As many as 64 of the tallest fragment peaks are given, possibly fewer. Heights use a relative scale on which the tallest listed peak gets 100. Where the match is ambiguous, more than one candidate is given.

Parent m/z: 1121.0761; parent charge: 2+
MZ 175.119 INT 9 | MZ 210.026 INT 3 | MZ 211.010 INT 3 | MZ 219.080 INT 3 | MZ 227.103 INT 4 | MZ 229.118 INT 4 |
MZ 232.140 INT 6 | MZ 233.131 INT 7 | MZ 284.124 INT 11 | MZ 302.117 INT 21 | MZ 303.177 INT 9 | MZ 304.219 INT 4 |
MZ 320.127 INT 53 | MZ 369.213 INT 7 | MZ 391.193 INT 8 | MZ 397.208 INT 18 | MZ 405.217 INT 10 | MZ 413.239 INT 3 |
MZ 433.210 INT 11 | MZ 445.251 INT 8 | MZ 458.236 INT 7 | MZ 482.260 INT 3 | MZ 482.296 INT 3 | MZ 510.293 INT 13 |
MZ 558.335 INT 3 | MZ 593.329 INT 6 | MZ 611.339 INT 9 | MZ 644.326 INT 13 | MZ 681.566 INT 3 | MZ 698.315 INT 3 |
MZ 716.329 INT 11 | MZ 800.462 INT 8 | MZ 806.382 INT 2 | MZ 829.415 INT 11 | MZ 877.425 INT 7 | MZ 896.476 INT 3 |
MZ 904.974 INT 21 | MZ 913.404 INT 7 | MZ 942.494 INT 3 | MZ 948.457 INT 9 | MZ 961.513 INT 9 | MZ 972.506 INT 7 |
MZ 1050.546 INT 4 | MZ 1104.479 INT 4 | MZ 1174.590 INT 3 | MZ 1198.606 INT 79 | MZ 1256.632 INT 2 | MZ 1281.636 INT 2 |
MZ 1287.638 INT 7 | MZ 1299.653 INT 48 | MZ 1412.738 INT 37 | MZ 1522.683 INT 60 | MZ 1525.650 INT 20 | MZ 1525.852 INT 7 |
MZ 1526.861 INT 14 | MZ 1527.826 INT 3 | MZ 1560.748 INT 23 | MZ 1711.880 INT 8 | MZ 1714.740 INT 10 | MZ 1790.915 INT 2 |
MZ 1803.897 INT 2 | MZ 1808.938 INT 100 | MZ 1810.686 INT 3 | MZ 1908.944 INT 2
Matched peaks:
y1 175.119
y2 232.140
y4 445.251
y5 558.335
y7 800.462
y9 972.506
y11 1198.606
y12 1299.653
y13 1412.738
y16 1711.880
y17 1808.938
y17^2 904.974
y18^2 961.513
b3 320.127
b4 433.210
b7 716.329
b8 829.415
b9 942.494
y12-H2O 1281.636
y17-H2O 1790.915
b3-H2O 302.117
b4-CH4SO 369.213
b7-H2O 698.315
a4 405.217
PE internal 227.103
DI internal 229.118
PGE internal 284.124
IPGE internal 397.208
GEII internal 413.239
PGEII internal 510.293
PGEIIT internal 611.339
ID: ATM[Oxidation]IPGEIITPEGDIELNVGR
Confidence in the match: 99%
Next best: n/a
Modified residues: oxidation on M3
Calculated mass: 2240.1358 Da
Error: +0.8 ppm
Matched intensity: 67%
Bonds covered: 13 of 20
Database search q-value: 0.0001
Protein match: Urease subunit beta (ureB, P74386)
Stretches of unproven order: A1-M3, G6-E7, P11-E12, G13-D14, I15-E16, N18-V19

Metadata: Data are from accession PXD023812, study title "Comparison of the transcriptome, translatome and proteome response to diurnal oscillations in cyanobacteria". The biological source of the sample is Synechocystis sp. PCC 6803 substr. GT-I. Recorded for this sample: strain: PCC 6803 substrain GT-I; material: cells; medium: BG-11; setting: turbidostat photobioreactor, artificial day-night light regime, 7% CO2. Digest: trypsin. Which instrument and fragmentation? Q Exactive HF and HCD.